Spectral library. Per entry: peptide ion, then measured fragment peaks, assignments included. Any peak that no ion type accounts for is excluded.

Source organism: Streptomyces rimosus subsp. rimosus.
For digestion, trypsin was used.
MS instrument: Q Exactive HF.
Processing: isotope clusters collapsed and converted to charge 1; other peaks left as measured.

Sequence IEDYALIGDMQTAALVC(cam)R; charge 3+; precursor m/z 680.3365
175.1196	0.53 "y1+"
215.1396	0.46 "a2+"
243.1342	0.22 "b2+"
335.1506	0.16 "y2+"
350.1357	0.25 "int DYA"
358.1613	0.24 "b3+"
434.2195	0.38 "y3+"
463.2213	0.16 "int DYAL"
547.3060	0.42 "y4+"
592.2621	0.28 "b5+"
618.3401	0.87 "y5+"
689.3786	0.77 "y6+"
705.3495	0.34 "b6+"
790.4265	1.00 "y7+"
918.4858	0.37 "y8+"
1203.5596	0.17 "y11-H2O+"
1221.5819	0.25 "y11+"
ID confidence: near certain

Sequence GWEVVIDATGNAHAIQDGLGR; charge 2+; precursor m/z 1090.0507
159.0906	0.06 "imm(W)"
175.1194	0.18 "y1+"
187.0707	0.05 "int DA"
201.1226	0.05 "int EV-CO"
216.1123	0.06 "a2+"
229.1179	0.07 "int EV"
232.1394	0.06 "y2+"
244.1089	0.46 "b2+"
286.1399	0.55 "int DGL"
300.1555	0.05 "int IDA"
373.1518	0.74 "b3+"
399.2237	0.33 "int VIDA"
402.2463	0.48 "y4+"
444.2229	0.09 "a4+"
472.2194	0.61 "b4+"
517.2751	0.08 "y5+"
571.2886	0.23 "b5+"
645.3323	0.17 "y6+"
684.3646	0.08 "b6+"
758.4138	0.13 "y7+"
829.4553	0.25 "y8+"
966.5135	0.24 "y9+"
968.5012	0.05 "y19++"
1037.5566	0.12 "y10+"
1151.5903	0.06 "y11+"
1208.6136	0.45 "y12+"
1309.6604	0.45 "y13+"
1350.6305	0.09 "b13+"
1380.6974	0.68 "y14+"
1478.6851	0.06 "y15-NH3+"
1495.7288	1.00 "y15+"
1608.8004	0.12 "y16+"
1707.8810	0.49 "y17+"
ID confidence: near certain

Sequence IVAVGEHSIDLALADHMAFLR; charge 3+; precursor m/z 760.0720
171.1134	0.08 "int VA"
175.1195	0.21 "y1+"
185.1654	0.60 "a2+"
201.1241	0.04 "int SI"
213.1604	0.57 "b2+"
225.0990	0.08 "int HS"
284.1976	0.52 "b3+"
288.2043	0.05 "y2+"
300.1558	0.06 "int DLA"
316.1510	0.05 "int SID"
324.1310	0.12 "int GEH"
411.1635	0.07 "int GEHS"
435.2734	0.09 "y3+"
453.2098	0.05 "int HSID"
506.3097	0.26 "y4+"
637.3508	0.42 "y5+"
706.3900	0.06 "b7+"
774.4098	1.00 "y6+"
793.4254	0.05 "b8+"
889.4359	0.57 "y7+"
960.4752	0.79 "y8+"
1021.5353	0.29 "b10+"
1073.5601	0.60 "y9+"
1134.6215	0.13 "b11+"
1144.5968	0.47 "y10+"
1205.6564	0.23 "b12+"
1257.6807	0.34 "y11+"
1372.7076	0.47 "y12+"
1485.7906	0.10 "y13+"
1486.7910	0.11 "b15-H2O+"
1504.8059	0.07 "b15+"
1554.8134	0.06 "y14-H2O+"
1572.8254	0.49 "y14+"
1691.8735	0.13 "y15-H2O+"
1709.8843	0.54 "y15+"
1877.9462	0.14 "y17-H2O+"
1895.9495	0.62 "y17+"
1977.0078	0.05 "y18-H2O+"
1995.0186	0.50 "y18+"
2048.0532	0.17 "y19-H2O+"
2066.0544	0.99 "y19+"
2165.1277	0.26 "y20+"
ID confidence: near certain